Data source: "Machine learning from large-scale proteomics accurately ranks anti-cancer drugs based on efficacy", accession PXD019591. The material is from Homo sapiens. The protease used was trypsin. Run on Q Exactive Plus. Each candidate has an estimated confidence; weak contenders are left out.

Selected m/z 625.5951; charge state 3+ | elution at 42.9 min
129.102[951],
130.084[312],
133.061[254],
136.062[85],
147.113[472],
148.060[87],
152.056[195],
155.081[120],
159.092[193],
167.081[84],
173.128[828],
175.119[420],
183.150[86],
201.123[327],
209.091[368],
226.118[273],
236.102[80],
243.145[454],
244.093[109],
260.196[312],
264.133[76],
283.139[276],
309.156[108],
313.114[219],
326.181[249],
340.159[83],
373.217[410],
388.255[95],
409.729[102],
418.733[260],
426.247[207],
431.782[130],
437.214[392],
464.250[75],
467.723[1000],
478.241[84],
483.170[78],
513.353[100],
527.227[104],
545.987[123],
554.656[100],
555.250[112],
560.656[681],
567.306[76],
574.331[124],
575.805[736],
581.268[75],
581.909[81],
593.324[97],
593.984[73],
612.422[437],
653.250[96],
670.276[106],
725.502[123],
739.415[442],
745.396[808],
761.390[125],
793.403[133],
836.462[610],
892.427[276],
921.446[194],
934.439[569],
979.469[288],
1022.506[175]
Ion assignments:
* 147.113 = y1
* 260.196 = y2
* 388.255 = y3
* 574.331 = y4
* 745.396 = y6
* 892.427 = y7
* 979.469 = y8
* 243.145 = b2
* 129.102 = y1-H2O
* 130.084 = y1-NH3
* 226.118 = b2-NH3
* 555.250 = b5-H3PO4
* 670.276 = b6-H3PO4
* 483.170 = b8-H2O(2+)
* 159.092 = immonium W
Candidate: NKS[+79.9663]NEDQSM[+15.9949]GNWQIK - 0.95
Modified residues: phosphorylation on S3 and oxidation on M9
Mass error: -1.7 ppm
Share of listed intensity explained: 29%
Cleavages seen: 8 of 14
From protein: Prelamin-A/C (LMNA, P02545)
Protein positions: 456-470
Measured neutral mass: 1873.763 Da
Residues the ladder does not order: N1-K2, S3-Q7, G10-N11